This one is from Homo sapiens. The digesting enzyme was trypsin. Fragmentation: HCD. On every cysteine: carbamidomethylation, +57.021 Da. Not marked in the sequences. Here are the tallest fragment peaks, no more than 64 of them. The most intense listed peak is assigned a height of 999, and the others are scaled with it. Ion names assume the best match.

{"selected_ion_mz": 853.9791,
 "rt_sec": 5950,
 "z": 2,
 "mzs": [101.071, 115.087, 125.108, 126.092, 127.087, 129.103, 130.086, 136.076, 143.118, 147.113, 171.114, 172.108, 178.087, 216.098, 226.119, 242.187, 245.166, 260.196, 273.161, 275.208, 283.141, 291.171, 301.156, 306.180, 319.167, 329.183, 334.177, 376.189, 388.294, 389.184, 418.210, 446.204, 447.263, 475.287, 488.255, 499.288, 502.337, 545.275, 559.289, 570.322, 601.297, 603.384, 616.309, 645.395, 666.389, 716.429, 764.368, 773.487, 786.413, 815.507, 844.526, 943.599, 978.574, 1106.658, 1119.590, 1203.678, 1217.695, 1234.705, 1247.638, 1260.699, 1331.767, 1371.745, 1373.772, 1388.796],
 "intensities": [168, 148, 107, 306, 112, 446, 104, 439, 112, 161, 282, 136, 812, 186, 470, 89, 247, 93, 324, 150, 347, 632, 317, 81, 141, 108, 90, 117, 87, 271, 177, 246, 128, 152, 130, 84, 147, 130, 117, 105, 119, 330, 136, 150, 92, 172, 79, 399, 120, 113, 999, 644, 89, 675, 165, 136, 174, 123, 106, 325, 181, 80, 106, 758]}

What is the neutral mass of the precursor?
Taking the proton mass 1.00728 off the m/z and then multiplying by 2 gives 1705.944 Da.

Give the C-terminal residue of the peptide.
K, that is, lysine.

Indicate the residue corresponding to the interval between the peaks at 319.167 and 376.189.
gap=57.022; residue=glycine (G); residue mass=57.021

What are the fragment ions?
{"imm Q": 101.071, "y1-H2O": 129.103, "y1-NH3": 130.086, "imm Y": 136.076, "internal LG-CO": 143.118, "y1": 147.113, "internal LG": 171.114, "a1": 178.087, "internal TN": 216.098, "internal PQ": 226.119, "internal LK": 242.187, "y2": 275.208, "internal GPQ": 283.141, "a2": 291.171, "b2-H2O": 301.156, "b2": 319.167, "internal ITN": 329.183, "internal YVA": 334.177, "b3": 376.189, "y3": 388.294, "internal PQY": 389.184, "internal GPQY": 446.204, "internal PQYV": 488.255, "y4": 502.337, "internal PQYVA": 559.289, "b5": 601.297, "y5": 603.384, "internal PQYVAG": 616.309, "y12^2": 666.389, "b6": 764.368, "y7": 773.487, "y8": 844.526, "y9": 943.599, "y10": 1106.658, "y11-NH3": 1217.695, "y11": 1234.705, "y12": 1331.767, "y13-NH3": 1371.745, "y13": 1388.796}

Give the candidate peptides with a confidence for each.
#1 (+42.01)-YLGPQYVAGITNLKK	99%

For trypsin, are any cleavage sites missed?
1 in total, after K14.